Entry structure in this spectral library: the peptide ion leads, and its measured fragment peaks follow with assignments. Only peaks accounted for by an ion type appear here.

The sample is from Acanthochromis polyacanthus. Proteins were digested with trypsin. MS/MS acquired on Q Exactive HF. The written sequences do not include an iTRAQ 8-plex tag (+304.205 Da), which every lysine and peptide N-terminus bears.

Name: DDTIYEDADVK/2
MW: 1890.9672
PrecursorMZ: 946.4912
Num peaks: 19
136.076 13 Y immonium
305.211 27 intact tag
420.237 85 b1
451.316 73 y1
535.263 100 b2
550.385 69 y2
618.302 13 b3-H2O
636.311 40 b3
665.419 9 y3
721.405 16 a4
731.384 10 b4-H2O
736.448 24 y4
749.398 47 b4
851.481 11 y5
912.456 24 b5
1041.505 18 b6
1143.586 19 y7
1156.528 31 b7
1342.593 32 b9
Estimated probability: 99%

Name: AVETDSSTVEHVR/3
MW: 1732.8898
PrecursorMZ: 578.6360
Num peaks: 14
102.055 27 E immonium
110.072 100 H immonium
175.119 40 y1
305.211 20 intact tag
376.248 61 b1
411.246 18 y3
475.319 43 b2
540.289 27 y4
604.360 21 b3
639.358 17 y5
740.408 15 y6
820.430 9 b5
827.441 9 y7
914.467 12 y8
Estimated probability: 99%

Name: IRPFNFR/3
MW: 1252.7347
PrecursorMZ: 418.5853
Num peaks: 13
112.087 55 R-NH3 immonium
158.093 26 y1-NH3
175.119 94 y1
287.701 18 b2(2+)
305.210 73 intact tag
359.171 18 internal PFN
390.300 30 a1
436.229 23 y3
466.782 14 b5(2+)
557.372 17 b2-NH3
583.299 32 y4
663.325 15 y5-NH3
680.352 100 y5
Estimated probability: 99%